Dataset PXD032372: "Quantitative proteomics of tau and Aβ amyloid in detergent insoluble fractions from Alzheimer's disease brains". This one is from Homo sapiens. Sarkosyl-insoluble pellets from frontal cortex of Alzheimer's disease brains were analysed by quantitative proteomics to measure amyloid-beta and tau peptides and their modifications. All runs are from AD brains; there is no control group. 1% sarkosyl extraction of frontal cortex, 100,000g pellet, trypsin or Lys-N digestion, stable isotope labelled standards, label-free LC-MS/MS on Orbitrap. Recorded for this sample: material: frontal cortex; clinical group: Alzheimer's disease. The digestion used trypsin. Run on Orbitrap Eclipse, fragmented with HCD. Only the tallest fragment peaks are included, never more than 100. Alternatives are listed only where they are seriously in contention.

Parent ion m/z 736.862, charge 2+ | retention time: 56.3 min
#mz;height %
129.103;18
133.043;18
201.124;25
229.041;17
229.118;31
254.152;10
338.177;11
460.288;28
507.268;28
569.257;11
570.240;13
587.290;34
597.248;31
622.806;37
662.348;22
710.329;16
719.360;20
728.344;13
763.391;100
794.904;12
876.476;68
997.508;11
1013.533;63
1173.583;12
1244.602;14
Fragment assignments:
y4: 460.29
y6: 662.35
y7: 763.39
y8: 876.48
y9: 1013.53
y9++: 507.27
y10: 1173.58
y10++: 587.29
y11: 1244.60
y11++: 622.81
b2: 229.12
b5: 597.25
b6: 710.33
a2: 201.12
parent-NH3++: 728.34
Imm-C(cam): 133.04
Suggested sequence: DLAC[+57.0215]HITSDLATR
Posterior probability: 99%
Modifications: carbamidomethylation on C4
Chemical formula: C60H101N19O22S
Share of listed intensity explained: 81%
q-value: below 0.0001
Source protein: Ankyrin-3 (ANK3, Q12955)
Residues: 2832-2844
Protein's organism: Homo sapiens
Precursor neutral mass: 1471.709 Da